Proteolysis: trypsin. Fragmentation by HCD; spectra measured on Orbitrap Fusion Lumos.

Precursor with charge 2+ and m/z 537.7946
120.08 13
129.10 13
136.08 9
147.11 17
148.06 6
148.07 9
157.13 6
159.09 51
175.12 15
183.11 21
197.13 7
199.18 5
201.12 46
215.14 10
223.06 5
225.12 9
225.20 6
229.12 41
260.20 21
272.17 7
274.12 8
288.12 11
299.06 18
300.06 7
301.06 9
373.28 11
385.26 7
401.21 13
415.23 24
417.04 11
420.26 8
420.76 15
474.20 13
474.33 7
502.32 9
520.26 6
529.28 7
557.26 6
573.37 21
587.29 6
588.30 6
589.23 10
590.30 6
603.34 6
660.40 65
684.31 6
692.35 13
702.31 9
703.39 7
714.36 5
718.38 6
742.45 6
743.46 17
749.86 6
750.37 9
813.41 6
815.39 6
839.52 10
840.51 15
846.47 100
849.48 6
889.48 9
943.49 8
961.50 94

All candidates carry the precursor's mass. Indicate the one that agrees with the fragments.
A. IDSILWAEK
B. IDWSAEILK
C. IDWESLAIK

The peptide is IDWSAEILK (B). In terms of matched b and y ions, the counts are 4 for A, 11 for B and 7 for C.

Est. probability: 0.99
Marked peaks: 129.10: y1-H2O | 147.11: y1 | 159.09: imm W | 201.12: a2 | 229.12: b2 | 260.20: y2 | 274.12: internal WS | 288.12: internal SAE | 373.28: y3 | 401.21: internal SAEI | 415.23: y7-NH3++ | 502.32: y4 | 573.37: y5 | 660.40: y6 | 702.31: b6 | 815.39: b7 | 846.47: y7 | 943.49: y8-H2O | 961.50: y8